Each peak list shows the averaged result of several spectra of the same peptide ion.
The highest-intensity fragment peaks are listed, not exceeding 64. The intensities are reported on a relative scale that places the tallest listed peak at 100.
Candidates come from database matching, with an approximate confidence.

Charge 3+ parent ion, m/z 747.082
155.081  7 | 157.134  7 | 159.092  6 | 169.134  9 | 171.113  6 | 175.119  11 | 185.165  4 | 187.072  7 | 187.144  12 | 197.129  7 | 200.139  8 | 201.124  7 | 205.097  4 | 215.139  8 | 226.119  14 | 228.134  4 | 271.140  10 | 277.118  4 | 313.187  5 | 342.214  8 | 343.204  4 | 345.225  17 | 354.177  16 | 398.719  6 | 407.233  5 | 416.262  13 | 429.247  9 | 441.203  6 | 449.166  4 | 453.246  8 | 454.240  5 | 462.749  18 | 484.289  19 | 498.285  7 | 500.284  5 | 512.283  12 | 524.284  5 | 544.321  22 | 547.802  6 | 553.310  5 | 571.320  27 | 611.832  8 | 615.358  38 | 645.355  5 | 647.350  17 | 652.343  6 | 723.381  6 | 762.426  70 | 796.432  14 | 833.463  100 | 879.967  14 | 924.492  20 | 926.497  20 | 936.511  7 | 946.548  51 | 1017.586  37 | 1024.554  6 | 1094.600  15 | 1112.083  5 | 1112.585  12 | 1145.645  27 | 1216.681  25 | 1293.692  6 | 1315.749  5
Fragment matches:
y3	345.225
y4	416.262
y5	544.321
y6	615.358
y7	762.426
y8	833.463
y9	946.548
y10	1017.586
y11	1145.645
y12	1216.681
y13	1315.749
b6	484.289
b7	571.320
b9	796.432
b9^2	398.719
b10	924.492
b10^2	462.749
b11^2	512.283
b12	1094.600
b12^2	547.802
b13^2	611.832
b14	1293.692
b14^2	647.350
y2-18	171.113
b7-18	553.310
b10-17^2	454.240
int. AK	200.139
int. PQ	226.119
int. QV	228.134
int. AQA	271.140
int. QAI	313.187
int. KGGV	342.214
int. PQQ	354.177
int. SPQQ	441.203
int. PQQV	453.246
int. PQQVA	524.284
int. PQQVAQ	652.343
Candidates, best first:
1. AAKGGVSPQQVAQAIAFAQARLG (prob. 99%)
Modifications: none
Molecular formula: C98H163N31O29
Theoretical neutral mass: 2238.2233 Da
Bond coverage: 14 of 22
Taxon: Escherichia coli

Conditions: Source species: Escherichia coli. Fragmentation was carried out by HCD.